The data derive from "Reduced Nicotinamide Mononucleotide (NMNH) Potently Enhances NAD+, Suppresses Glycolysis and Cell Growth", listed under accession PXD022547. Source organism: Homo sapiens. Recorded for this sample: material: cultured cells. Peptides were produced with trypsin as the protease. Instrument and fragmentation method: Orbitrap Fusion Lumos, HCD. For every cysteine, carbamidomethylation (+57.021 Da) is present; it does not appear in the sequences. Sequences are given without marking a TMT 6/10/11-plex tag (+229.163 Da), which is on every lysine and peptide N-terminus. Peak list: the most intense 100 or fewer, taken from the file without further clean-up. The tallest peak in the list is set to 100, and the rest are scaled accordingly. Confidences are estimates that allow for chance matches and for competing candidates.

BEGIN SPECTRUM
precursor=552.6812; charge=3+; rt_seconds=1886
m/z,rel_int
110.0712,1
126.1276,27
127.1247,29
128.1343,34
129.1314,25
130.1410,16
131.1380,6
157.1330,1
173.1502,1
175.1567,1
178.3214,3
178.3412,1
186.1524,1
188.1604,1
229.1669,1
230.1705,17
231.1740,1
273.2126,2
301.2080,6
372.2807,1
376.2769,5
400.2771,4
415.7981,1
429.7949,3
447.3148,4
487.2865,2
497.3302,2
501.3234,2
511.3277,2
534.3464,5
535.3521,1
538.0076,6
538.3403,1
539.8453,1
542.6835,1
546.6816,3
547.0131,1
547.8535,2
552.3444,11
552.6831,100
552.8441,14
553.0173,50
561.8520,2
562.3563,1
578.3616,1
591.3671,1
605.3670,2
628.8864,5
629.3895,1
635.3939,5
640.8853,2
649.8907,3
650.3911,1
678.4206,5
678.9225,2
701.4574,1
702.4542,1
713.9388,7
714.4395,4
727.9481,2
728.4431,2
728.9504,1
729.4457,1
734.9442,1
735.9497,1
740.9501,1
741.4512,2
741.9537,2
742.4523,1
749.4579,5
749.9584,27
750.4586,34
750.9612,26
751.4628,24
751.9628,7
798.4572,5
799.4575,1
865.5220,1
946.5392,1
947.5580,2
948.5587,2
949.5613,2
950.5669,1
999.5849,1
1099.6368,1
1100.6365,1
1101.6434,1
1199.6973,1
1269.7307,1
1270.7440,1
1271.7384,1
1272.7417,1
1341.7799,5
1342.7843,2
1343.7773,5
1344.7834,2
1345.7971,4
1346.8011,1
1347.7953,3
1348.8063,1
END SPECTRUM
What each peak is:
| m/z | ion |
|---|---|
| 552.6831 | precursor+++ |
| 553.0173 | precursor+++ 13C |
| 128.1343 | tag reporter |
| 127.1247 | tag reporter |
| 126.1276 | tag reporter |
| 129.1314 | tag reporter |
| 230.1705 | whole tag |
| 130.1410 | tag reporter |
| 131.1380 | tag reporter |
| 301.2080 | b1 |
| 534.3464 | y3 |
| 635.3939 | y4 |
| 678.4206 | y8++ |
| 798.4572 | y5 |
| 376.2769 | y1 |
| 628.8864 | y7++ |
| 400.2771 | b2 |
| 447.3148 | y2 |
| 429.7949 | b4++ |
| 546.6816 | precursor-H2O+++ |
| 605.3670 | b7++ |
| 273.2126 | a1 |
| 561.8520 | b6++ |
| 678.9225 | y8++ 13C |
| 511.3277 | b5++ |
| 501.3234 | b3 |
| 640.8853 | b8++ |
| 578.3616 | y6++ |
| 372.2807 | a2 |
| 629.3895 | y7++ 13C |
| 799.4575 | y5 13C |
| 231.1740 | whole tag 13C |
| 535.3521 | y3 13C |
| 547.0131 | precursor-H2O+++ 13C |
| 562.3563 | b6++ 13C |
Candidate sequences: {"AVTKYTSAK": 0.99}
Calculated mass: 1655.0226 Da
Precursor mass error: -0.5 ppm
Explained intensity: 60%
Bonds covered: 8 of 8
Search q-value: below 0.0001
Neutral mass: 1655.022 Da